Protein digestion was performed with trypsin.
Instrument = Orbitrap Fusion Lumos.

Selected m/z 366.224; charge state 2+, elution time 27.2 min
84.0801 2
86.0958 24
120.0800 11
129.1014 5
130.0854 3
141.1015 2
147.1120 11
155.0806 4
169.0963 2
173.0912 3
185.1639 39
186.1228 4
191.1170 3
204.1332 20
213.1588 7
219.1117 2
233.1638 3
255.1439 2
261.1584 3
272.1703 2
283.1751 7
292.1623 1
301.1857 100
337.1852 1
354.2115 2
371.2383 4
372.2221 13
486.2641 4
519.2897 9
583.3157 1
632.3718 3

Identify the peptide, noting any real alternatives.
1. VLFAPGK - 0.99

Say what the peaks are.
y1 +K: 147.1120
y2 +G: 204.1332
y3 +P: 301.1857
y4 +A: 372.2221
y5 +F: 519.2897
y6 +L: 632.3718
b2 +VL: 213.1588
y1-H2O: 129.1014
y1-NH3: 130.0854
y2-H2O: 186.1228
y3-H2O: 283.1751
y4-H2O: 354.2115
a2: 185.1639
internal AP-CO: 141.1015
internal PG: 155.0806
internal AP: 169.0963
internal FA-CO: 191.1170
internal FA: 219.1117
internal LF-CO: 233.1638
internal LF: 261.1584
immonium K-NH3: 84.0801
immonium L/I: 86.0958
immonium F: 120.0800

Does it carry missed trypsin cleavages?
None were missed.